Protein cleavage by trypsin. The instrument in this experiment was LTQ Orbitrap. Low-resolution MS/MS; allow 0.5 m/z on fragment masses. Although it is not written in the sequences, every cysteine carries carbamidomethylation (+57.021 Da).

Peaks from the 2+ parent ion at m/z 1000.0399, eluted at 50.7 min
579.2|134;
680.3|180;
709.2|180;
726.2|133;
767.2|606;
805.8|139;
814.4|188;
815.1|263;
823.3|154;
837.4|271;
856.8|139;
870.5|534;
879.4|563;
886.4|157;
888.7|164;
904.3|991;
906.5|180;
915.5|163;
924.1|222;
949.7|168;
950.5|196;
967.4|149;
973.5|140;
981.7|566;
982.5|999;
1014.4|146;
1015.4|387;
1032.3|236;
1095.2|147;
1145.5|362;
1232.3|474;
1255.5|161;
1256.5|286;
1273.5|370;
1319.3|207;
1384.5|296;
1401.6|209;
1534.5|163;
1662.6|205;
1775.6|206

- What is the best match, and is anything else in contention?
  {"LQENLQQLQHSTNQLAK(+6)": "99%"}

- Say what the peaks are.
  579.2 [y5+]; 680.3 [y6+]; 709.2 [b6-NH3+]; 726.2 [b6+]; 767.2 [y7+]; 805.8 [y14-H2O++]; 815.1 [y14++]; 837.4 [b7-NH3+]; 870.5 [y15-H2O++]; 879.4 [y15++]; 904.3 [y8+]; 967.4 [b8+]; 1014.4 [y9-H2O+]; 1032.3 [y9+]; 1095.2 [b9+]; 1145.5 [y10+]; 1232.3 [b10+]; 1255.5 [y11-H2O+]; 1256.5 [y11-NH3+]; 1273.5 [y11+]; 1319.3 [b11+]; 1384.5 [y12-NH3+]; 1401.6 [y12+]; 1534.5 [b13+]; 1662.6 [b14+]; 1775.6 [b15+]

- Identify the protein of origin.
  Syntaxin-12 (Stx12, Q9ER00), residues 59 to 75.

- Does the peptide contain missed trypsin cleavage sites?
  Missed sites: 0.